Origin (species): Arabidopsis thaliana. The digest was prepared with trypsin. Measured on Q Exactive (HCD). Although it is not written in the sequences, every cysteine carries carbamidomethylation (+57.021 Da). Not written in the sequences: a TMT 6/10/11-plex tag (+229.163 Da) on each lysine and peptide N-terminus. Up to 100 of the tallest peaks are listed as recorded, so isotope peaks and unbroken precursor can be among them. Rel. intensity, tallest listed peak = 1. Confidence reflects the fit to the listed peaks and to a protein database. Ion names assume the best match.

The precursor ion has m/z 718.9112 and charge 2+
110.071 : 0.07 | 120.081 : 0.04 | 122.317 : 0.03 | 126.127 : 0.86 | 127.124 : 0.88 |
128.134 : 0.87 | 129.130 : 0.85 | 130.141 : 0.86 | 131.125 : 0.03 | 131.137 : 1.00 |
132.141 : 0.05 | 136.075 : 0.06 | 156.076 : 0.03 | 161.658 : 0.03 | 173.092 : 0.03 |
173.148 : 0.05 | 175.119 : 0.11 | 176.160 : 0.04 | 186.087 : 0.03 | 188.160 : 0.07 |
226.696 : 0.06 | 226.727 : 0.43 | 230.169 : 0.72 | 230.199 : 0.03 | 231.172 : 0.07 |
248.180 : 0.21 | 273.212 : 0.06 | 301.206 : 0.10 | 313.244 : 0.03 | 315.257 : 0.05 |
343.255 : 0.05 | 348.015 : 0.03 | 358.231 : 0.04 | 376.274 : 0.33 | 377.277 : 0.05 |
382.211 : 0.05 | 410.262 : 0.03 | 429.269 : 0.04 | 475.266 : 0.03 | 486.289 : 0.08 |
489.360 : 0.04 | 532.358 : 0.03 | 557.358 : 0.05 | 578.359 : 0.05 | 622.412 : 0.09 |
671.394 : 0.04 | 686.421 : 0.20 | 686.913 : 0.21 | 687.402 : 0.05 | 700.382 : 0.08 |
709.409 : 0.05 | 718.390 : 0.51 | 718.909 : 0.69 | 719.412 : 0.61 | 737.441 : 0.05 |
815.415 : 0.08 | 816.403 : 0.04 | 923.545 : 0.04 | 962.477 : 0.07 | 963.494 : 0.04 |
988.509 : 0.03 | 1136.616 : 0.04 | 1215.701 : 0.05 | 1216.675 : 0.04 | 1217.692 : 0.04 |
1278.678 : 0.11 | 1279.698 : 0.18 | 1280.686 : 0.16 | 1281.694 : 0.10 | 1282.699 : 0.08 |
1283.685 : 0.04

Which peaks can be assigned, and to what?
120.081 (imm(F)), 126.127 (reporter), 127.124 (reporter), 128.134 (reporter), 129.130 (reporter), 130.141 (reporter), 131.137 (reporter), 132.141 (reporter M+1), 186.087 (int(GAG)), 230.169 (tag ion), 231.172 (tag ion M+1), 273.212 (a1+), 301.206 (b1+), 358.231 (b2+), 376.274 (y1+), 377.277 (y1+ M+1), 429.269 (b3+), 486.289 (b4+), 622.412 (y3+), 700.382 (b6+), 718.909 (prec++), 719.412 (prec++ M+1), 737.441 (y4+), 815.415 (b7+), 962.477 (b8+), 963.494 (b8+ M+1), 1136.616 (y9+)

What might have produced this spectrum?
AGAGVDDFVK
Estimated probability: 0.99
Other possibilities: none in contention